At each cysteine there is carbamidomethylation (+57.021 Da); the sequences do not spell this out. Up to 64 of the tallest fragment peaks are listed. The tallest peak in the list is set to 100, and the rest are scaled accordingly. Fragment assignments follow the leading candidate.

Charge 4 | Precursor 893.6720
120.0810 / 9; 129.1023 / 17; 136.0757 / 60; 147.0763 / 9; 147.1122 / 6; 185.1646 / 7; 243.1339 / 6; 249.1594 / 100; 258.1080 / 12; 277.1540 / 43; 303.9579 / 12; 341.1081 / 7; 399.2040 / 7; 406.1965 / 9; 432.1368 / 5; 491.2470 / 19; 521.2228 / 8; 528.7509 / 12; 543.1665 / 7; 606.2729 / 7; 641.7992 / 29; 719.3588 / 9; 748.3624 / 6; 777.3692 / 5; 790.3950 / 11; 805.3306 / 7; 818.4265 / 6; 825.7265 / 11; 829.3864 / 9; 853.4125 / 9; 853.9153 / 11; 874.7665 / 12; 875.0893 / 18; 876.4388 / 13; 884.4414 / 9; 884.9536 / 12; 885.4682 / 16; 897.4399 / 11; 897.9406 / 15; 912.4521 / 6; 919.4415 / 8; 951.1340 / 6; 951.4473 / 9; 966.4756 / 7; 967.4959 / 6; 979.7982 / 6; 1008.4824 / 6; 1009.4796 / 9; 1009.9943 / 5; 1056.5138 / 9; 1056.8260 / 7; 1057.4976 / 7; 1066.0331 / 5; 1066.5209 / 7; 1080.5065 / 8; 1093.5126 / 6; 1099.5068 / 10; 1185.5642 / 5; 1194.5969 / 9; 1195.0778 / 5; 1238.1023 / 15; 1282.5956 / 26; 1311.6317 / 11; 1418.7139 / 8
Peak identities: Imm-F = 120.0810, Imm-Y = 136.0757, y1 = 147.0763, internal LE = 243.1339, a2 = 249.1594, y2-H2O = 258.1080, b2 = 277.1540, internal PMVA = 399.2040, b3 = 406.1965, internal DNSD = 432.1368, y4 = 491.2470, b4 = 521.2228, y9++ = 528.7509, y5 = 606.2729, y11++ = 641.7992, y6 = 719.3588, y7 = 790.3950, y22+++ = 825.7265, y23+++ = 874.7665, y16++ = 897.4399, y16++ isotope = 897.9406, y24+++ = 912.4521, y8 = 919.4415, y26+++ = 979.7982, y18++ = 1009.4796, y9 = 1056.5138, b28+++ = 1056.8260, y19-NH3++ = 1057.4976, y19++ = 1066.0331, b29+++ = 1099.5068, b21-NH3++ = 1185.5642, y21++ = 1194.5969, y22++ = 1238.1023, y11 = 1282.5956, y23++ = 1311.6317
Plausible peptides:
  YLEDNSDLFSEQLSHPMVAIPEHEALDSKEQ | secure
Modifications: none; Elemental formula: C155H235N39O56S; Calculated monoisotopic mass: 3570.6461 Da; Precursor error: +3.6 ppm; Share of listed intensity explained: 68%; Backbone bonds with an ion: 21 of 30; Protein match: Isoform 2 of Muscular LMNA-interacting protein (MLIP, Q5VWP3-2); Protein positions: 204-234; Taxon: Homo sapiens; Measured neutral mass: 3570.659 Da

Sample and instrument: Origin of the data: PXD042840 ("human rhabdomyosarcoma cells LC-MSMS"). Derived from Homo sapiens. Conditions of this sample: run type: blank. The sample was digested using trypsin. Instrument used: Q Exactive HF. Fragmentation used: HCD.